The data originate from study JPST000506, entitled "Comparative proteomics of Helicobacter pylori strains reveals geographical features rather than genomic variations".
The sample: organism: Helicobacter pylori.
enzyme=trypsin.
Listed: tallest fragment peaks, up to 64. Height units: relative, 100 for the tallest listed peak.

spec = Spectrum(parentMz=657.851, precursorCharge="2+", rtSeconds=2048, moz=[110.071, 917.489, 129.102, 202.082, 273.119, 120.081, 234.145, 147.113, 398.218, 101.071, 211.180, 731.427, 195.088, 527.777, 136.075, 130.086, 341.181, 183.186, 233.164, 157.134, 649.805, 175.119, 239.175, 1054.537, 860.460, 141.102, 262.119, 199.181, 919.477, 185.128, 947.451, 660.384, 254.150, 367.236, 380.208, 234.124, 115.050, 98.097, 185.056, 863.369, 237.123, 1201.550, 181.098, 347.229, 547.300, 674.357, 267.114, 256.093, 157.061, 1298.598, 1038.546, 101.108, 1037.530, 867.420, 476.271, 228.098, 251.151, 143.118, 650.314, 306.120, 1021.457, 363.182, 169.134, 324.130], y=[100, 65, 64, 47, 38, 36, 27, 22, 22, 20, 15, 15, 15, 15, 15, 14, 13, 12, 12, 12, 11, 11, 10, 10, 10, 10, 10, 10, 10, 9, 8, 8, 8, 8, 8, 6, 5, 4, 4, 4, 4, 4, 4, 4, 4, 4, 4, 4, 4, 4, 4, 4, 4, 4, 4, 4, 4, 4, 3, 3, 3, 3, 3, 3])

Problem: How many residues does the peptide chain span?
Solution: Peptide length = 12 residues.

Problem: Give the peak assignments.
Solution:
mz,ion
175.119,y1
363.182,y3
476.271,y4
547.300,y5
660.384,y6
731.427,y7
860.460,y8
917.489,y9
1054.537,y10
527.777,y10²⁺
398.218,b3
1037.530,y10-NH3
380.208,b3-H2O
233.164,a2
306.120,int. HGE-H2O
324.130,int. HGE
110.071,immonium H
120.081,immonium F

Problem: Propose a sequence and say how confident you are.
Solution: FLHGEAIAIGMR - confident